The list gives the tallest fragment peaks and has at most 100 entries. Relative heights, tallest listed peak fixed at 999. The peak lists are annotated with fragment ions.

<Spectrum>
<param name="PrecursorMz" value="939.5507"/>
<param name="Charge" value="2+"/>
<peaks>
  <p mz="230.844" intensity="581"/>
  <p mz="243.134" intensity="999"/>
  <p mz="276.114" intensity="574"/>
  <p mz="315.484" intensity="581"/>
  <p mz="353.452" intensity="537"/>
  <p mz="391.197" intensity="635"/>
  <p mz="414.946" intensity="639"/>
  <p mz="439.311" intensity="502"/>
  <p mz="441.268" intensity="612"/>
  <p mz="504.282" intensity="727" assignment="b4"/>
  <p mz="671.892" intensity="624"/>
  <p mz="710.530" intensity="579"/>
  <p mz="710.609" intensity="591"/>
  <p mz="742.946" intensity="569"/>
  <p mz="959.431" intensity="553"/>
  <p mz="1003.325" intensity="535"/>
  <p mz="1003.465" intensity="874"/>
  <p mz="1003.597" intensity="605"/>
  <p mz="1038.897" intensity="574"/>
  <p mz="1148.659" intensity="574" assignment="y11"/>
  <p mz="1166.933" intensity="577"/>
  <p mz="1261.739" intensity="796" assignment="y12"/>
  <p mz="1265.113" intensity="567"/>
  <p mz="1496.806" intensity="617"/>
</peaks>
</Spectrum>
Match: IINYLLTLAITTVTNSK
Assignment confidence: 60%
Lower-ranked matches: something else (40%)

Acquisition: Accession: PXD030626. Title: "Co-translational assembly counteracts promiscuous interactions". The biological source of the sample is Saccharomyces cerevisiae. Recorded for this sample: material: affinity pull-down eluate. The enzyme used for digestion was trypsin. MS used: Orbitrap Fusion Lumos. Multiply charged fragments may be listed at their singly charged m/z, since the data were charge-deconvoluted.